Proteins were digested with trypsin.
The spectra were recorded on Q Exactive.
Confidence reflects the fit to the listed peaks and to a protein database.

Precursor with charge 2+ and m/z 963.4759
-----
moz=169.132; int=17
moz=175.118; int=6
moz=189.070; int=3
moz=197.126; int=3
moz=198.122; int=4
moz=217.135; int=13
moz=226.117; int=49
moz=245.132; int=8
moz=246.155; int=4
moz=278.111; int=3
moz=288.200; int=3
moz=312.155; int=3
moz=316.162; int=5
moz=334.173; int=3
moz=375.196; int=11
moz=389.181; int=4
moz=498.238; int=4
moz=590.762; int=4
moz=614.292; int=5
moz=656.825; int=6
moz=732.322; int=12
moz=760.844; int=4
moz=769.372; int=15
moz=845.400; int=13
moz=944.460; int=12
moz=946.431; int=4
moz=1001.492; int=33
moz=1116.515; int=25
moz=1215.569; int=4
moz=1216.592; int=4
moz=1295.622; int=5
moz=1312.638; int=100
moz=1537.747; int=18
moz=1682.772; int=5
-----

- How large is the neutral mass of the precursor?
  The calculation (m/z − 1.00728) × 2 returns 1924.937 Da.

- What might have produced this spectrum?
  {"LMGSPQPVDGVINGADEAR": "99%"}

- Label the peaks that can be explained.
  169.132 internal PV-28, 175.118 y1, 189.070 internal MG, 197.126 internal PV, 198.122 internal PQ-28, 217.135 a2, 226.117 internal PQ, 245.132 b2, 246.155 y2, 312.155 internal PVD, 375.196 y3, 389.181 b4, 614.292 b6, 656.825 y13^2, 732.322 y7, 769.372 y15^2, 845.400 y8, 944.460 y9, 1001.492 y10, 1116.515 y11, 1215.569 y12, 1295.622 y13-17, 1312.638 y13, 1537.747 y15